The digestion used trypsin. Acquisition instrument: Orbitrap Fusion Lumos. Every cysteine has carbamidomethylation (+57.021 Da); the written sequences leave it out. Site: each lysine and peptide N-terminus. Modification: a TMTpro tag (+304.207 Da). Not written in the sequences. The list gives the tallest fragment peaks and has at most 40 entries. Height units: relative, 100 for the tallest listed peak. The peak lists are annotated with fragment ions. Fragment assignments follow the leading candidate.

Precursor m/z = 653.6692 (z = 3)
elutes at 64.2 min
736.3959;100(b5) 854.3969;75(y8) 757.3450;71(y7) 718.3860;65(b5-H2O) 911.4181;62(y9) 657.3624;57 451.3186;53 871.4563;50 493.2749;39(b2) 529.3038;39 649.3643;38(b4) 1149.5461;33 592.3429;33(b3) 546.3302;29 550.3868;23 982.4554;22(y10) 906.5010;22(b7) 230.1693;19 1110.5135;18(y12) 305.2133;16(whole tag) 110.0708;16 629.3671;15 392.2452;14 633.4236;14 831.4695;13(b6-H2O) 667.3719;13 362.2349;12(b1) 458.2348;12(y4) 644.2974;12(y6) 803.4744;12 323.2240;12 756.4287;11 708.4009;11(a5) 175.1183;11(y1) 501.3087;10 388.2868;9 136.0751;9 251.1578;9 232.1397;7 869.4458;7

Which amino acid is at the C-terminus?
Arginine, R.

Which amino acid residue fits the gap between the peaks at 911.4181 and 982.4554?
Taking the difference yields 71.0373, in agreement with alanine (A), residue mass 71.0371.

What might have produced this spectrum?
1) GMVGSIGAAGPP[Oxidation]GEEGPR - 90%

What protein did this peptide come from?
Collagen alpha-2(IX) chain (Col9a2, Q07643), residues 252 to 269.

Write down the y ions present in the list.
y1, y4, y6, y7, y8, y9, y10 and y12.

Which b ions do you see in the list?
b1, b2, b3, b4, b5 and b7.

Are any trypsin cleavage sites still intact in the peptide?
None were missed.